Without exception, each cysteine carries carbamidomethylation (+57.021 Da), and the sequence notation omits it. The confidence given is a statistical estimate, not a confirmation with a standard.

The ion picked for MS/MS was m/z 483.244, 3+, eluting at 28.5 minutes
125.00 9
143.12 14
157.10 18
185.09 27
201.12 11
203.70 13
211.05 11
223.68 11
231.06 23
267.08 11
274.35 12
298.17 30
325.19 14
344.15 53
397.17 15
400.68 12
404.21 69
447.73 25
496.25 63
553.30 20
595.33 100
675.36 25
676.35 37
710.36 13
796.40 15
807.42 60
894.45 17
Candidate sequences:
1. DDLLPSPDPVSHR (prob. 99%)
Mods: none
Calculated monoisotopic mass: 1446.7103 Da
Matched intensity: 65%
Peptide ends: one end was not made by the enzyme
Assignments: 231.06 is b2; 298.17 is y5(2+); 344.15 is b3; 397.17 is int PSPD; 404.21 is y7(2+); 447.73 is y8(2+); 496.25 is y9(2+); 595.33 is y5; 710.36 is y6; 807.42 is y7; 894.45 is y8

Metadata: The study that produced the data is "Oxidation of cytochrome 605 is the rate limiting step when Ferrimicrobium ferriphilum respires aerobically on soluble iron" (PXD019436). Species of origin: Ferrimicrobium acidiphilum DSM 19497. Sample details: strain: DSM 19497; material: cells. Proteins were cut into peptides with trypsin. The peptide ions were fragmented by HCD; the mass spectrometer was Orbitrap Fusion.